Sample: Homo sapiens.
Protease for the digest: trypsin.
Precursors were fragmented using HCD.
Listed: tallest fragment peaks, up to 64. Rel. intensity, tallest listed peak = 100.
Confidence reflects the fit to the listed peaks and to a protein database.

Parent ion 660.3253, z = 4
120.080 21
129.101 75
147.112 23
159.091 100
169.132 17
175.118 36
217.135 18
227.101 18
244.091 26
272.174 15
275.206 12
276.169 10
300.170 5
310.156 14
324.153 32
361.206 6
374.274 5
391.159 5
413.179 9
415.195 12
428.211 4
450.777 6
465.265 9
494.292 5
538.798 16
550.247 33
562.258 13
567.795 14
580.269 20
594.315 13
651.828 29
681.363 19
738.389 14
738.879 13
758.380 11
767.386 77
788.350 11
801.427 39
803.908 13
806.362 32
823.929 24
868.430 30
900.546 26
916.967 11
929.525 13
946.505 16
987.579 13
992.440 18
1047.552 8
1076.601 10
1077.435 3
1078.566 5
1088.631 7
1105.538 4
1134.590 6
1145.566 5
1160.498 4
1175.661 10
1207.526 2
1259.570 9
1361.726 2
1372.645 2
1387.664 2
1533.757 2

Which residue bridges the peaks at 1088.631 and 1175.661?
Delta = 87.030; match: serine (S) (residue mass 87.032).

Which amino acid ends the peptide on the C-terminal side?
K, lysine.

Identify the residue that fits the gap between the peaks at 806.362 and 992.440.
The two peaks differ by 186.078; this matches tryptophan (W), residue mass 186.079.

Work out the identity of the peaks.
147.112 (y1), 275.206 (y2), 374.274 (y3), 900.546 (y8), 450.777 (y8²⁺), 987.579 (y9), 494.292 (y9²⁺), 1088.631 (y10), 1175.661 (y11), 1361.726 (y13), 681.363 (y13²⁺), 738.879 (y14²⁺), 1533.757 (y15), 767.386 (y15²⁺), 823.929 (y16²⁺), 916.967 (y17²⁺), 580.269 (b5), 806.362 (b7), 992.440 (b8), 129.101 (y1-H2O), 758.380 (y15-H2O²⁺), 562.258 (b5-H2O), 788.350 (b7-H2O), 1259.570 (b11-H2O), 227.101 (internal PE), 272.174 (internal WI-CO), 300.170 (internal WI), 324.153 (internal PPE), 413.179 (internal PEW), 428.211 (internal PSDK), 550.247 (internal PPEPE), 159.091 (imm W)

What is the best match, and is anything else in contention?
* QQPPEPEWIGDGESTSPSDKVVKK (99%)

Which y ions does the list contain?
y1, y2, y3, y8, y9, y10, y11, y13, y14, y15, y16 and y17.

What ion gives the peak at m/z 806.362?
That peak, m/z 806.362, is b7: the first 7 residues (QQPPEPE), charge 1+.

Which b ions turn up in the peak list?
b5, b7 and b8.

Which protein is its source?
ATP-binding cassette sub-family F member 1 (ABCF1, Q8NE71), residues 7 to 30.